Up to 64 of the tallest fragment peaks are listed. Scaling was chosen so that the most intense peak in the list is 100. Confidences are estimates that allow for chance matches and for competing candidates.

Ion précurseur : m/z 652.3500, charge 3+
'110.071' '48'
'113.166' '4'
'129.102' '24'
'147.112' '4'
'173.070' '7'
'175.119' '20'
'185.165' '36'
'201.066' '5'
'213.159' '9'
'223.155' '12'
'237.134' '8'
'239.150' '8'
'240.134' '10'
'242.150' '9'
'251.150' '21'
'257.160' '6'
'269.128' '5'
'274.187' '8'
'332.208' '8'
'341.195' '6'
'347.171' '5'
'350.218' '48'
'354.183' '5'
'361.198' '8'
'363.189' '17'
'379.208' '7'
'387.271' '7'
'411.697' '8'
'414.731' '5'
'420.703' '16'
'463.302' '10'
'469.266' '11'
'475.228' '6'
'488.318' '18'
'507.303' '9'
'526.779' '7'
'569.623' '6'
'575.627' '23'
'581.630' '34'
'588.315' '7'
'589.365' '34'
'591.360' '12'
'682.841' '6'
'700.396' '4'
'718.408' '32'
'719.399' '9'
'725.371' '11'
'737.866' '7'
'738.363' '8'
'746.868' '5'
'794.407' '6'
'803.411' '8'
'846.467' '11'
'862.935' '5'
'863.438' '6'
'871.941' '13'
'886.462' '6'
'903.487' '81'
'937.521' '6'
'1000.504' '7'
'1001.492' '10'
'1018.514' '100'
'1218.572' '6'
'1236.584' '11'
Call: LVHLQKW(diox)DGQETTLVR
Probability correct: 90%
Molecular formula: C86H139N25O27 | Calculated mass: 1954.0272 Da | Share of listed intensity explained: 81% | Bonds covered: 14 of 15 | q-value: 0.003 | Organism: Homo sapiens
Peak annotations:
110.071	Imm-H
175.119	y1
185.165	a2
213.159	b2
223.155	int(HL-28)
237.134	int(VH)
242.150	int(LQ)
251.150	int(HL)
257.160	y2-17
274.187	y2
332.208	b3-18
347.171	int(KW(diox))
350.218	b3
379.208	int(HLQ)
387.271	y3
414.731	y7-18^2+
463.302	b4
469.266	b7^2+
475.228	int(QKW(diox))
488.318	y4
507.303	int(HLQK)
526.779	b8^2+
581.630	y14^3+
588.315	int(LQKW(diox))
589.365	y5
591.360	b5
682.841	y11^2+
700.396	y6-18
718.408	y6
737.866	y12-18^2+
738.363	y12-17^2+
746.868	y12^2+
794.407	y13-18^2+
803.411	y13^2+
846.467	y7
862.935	y14-18^2+
863.438	y14-18^2+ M+1
871.941	y14^2+
886.462	y8-17
903.487	y8
937.521	b7
1000.504	y9-18
1001.492	y9-17
1018.514	y9
1218.572	y10-18
1236.584	y10

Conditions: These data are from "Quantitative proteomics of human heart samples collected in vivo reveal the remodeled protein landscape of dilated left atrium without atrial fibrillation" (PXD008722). The sample was taken from Homo sapiens. Sample conditions: material: right atrium biopsy; clinical group: mitral valve regurgitation; fraction: 9. Digestion was done with trypsin. Fragmentation by HCD; spectra measured on Q Exactive.